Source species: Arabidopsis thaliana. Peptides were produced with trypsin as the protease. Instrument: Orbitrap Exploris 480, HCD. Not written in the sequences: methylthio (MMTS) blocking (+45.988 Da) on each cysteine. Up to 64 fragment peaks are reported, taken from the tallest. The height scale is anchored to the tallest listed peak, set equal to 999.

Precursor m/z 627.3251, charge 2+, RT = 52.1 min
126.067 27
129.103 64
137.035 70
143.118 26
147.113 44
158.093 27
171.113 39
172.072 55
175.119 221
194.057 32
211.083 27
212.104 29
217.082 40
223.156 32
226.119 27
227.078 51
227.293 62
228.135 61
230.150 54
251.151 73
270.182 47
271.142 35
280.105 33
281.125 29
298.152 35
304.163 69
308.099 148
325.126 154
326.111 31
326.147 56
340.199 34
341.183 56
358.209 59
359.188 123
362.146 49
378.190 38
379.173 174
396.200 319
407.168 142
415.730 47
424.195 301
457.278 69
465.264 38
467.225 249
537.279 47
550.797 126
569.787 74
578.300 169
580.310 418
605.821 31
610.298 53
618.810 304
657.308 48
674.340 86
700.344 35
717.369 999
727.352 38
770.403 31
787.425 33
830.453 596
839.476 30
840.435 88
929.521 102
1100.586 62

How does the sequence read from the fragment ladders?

Precursor m/z 627.3251, charge 2+, neutral mass 1252.636 Da.

y ions in order from the C-terminus, measured from water plus a proton (19.018):
y1 175.119: +156.101 = R
y2 304.163: +129.044 = E
y3 467.225: +163.062 = Y
y4 580.310: +113.085 = L/I
y5 717.369: +137.059 = H
y6 830.453: +113.084 = L/I
y7 929.521: +99.068 = V
y9 1100.586: +171.065 = a gap that could be G + N
From the end of the y ladder to the whole peptide (MH+): 153.06 = H(+15.99)

b ladder (N-terminus first), start = proton (1.007):
b? 211.083: +210.076 = residues not identified by this step
b? 325.126: +114.043 = N
b? 424.195: +99.069 = V
b? 537.279: +113.084 = L/I
b? 674.340: +137.061 = H
b? 787.425: +113.085 = L/I
From the final b ion to the full peptide (MH+, water subtracted): 448.21 = residues not identified by this step

b 211.083 plus y 1100.586 differs from the neutral mass plus two protons by 57.02 = G

The spectrum is assigned to H(ox)GNVLHLYER, calculated mass 1252.631 Da. Telling L from I takes more than these masses.

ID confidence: good
Identified fragments:
126.07 a1
158.09 y1-NH3
172.07 int(GN)
175.12 y1
211.08 b2
223.16 int(LH-CO)
251.15 int(LH)
271.14 int(GNV)
304.16 y2
308.10 b3-NH3
325.13 b3
359.19 y5^2+
396.20 a4
407.17 b4-NH3
415.73 y6^2+
424.20 b4
465.26 y7^2+
467.23 y3
537.28 b5
550.80 y9^2+
580.31 y4
618.81 parent-NH3^2+
657.31 b6-NH3
674.34 b6
700.34 y5-NH3
717.37 y5
770.40 b7-NH3
787.43 b7
830.45 y6
929.52 y7
1100.59 y9